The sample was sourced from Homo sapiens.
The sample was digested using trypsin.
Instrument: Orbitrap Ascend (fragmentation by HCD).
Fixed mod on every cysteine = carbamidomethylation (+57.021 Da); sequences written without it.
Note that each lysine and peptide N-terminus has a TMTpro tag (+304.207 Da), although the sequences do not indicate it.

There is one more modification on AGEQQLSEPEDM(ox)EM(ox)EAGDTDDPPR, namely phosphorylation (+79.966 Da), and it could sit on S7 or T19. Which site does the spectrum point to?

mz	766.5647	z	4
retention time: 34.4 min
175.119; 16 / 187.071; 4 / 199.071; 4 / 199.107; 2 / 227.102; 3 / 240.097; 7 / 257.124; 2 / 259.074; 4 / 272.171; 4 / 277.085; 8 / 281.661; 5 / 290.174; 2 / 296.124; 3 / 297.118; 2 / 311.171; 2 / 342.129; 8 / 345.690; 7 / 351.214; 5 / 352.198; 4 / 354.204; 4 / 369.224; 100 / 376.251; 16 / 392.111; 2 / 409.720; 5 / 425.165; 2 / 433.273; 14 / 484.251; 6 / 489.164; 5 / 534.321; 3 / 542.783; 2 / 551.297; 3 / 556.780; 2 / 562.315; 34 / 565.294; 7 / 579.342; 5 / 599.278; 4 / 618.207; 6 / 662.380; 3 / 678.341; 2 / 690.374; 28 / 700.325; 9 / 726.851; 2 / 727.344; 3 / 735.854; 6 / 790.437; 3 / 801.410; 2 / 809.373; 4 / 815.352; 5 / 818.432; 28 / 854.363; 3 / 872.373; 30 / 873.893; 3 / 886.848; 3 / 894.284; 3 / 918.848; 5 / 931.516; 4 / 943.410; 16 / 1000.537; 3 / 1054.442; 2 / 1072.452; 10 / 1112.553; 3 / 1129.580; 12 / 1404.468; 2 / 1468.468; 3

The modification is placed on S7, which gives AGEQQLS(ph)EPEDM(ox)EM(ox)EAGDTDDPPR. Fits S7, not T19: y8 at 872.373, y9 at 943.410 and y10 at 1072.452.

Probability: 99%
Fragment matches: 175.119 is y1, 187.071 is int(GE), 199.107 is int(EP-CO), 227.102 is int(EP), 257.124 is int(QQ), 259.074 is int(M(ox)E-H2O), 272.171 is y2, 277.085 is int(M(ox)E), 342.129 is int(PED), 351.214 is y3-H2O, 352.198 is y3-NH3, 369.224 is y3, 376.251 is b1, 392.111 is int(EDM(ox)), 425.165 is int(DDPP), 433.273 is b2, 484.251 is y4, 489.164 is int(PEDM(ox)), 534.321 is a3, 562.315 is b3, 599.278 is y5, 618.207 is int(PEDM(ox)E), 662.380 is a4, 690.374 is b4, 700.325 is y6, 790.437 is a5, 801.410 is b5-NH3, 815.352 is y7, 818.432 is b5, 854.363 is y8-H2O, 872.373 is y8, 886.848 is y16-CH4SO++, 918.848 is y16++, 931.516 is b6, 943.410 is y9, 1000.537 is b7-H3PO4, 1054.442 is y10-H2O, 1072.452 is y10, 1129.580 is b8-H3PO4